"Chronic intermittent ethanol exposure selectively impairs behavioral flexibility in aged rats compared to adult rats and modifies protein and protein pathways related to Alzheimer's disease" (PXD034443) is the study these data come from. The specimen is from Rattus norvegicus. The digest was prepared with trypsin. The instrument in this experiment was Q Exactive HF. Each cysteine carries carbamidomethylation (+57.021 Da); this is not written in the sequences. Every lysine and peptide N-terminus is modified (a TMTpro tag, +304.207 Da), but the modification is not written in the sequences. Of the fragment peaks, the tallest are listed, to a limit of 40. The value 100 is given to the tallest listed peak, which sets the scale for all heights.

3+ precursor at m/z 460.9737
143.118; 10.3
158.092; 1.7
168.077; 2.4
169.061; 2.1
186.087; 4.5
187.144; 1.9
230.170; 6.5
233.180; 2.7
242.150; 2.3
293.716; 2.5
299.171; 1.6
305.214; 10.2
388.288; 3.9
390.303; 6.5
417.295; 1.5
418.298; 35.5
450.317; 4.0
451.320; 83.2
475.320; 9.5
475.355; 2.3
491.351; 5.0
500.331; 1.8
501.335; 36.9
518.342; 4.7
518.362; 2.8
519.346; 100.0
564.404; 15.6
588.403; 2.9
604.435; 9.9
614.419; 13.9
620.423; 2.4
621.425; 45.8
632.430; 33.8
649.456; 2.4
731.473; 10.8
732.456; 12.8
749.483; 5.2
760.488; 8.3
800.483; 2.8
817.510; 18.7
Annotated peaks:
519.35 b2
451.32 y1
621.43 y3
501.34 b2-H2O
418.30 b1
632.43 b3
817.51 b5
564.40 y2
614.42 b3-H2O
732.46 y4-NH3
731.47 y4-H2O
305.21 whole tag
604.44 a3
760.49 b4
390.30 a1
749.48 y4
491.35 a2
186.09 int. QG
800.48 b5-NH3
242.15 int. IQ
158.09 int. QG-CO
299.17 int. IQG
Rank 1: LTIQGLK
Confidence: 0.99
Mods: only the fixed ones | Matched intensity: 87% | Source protein: Aconitate hydratase, mitochondrial (Aco2, Q9ER34) | Protein positions: 724-730 | Protein's organism: Rattus norvegicus | Neutral mass: 1379.899 Da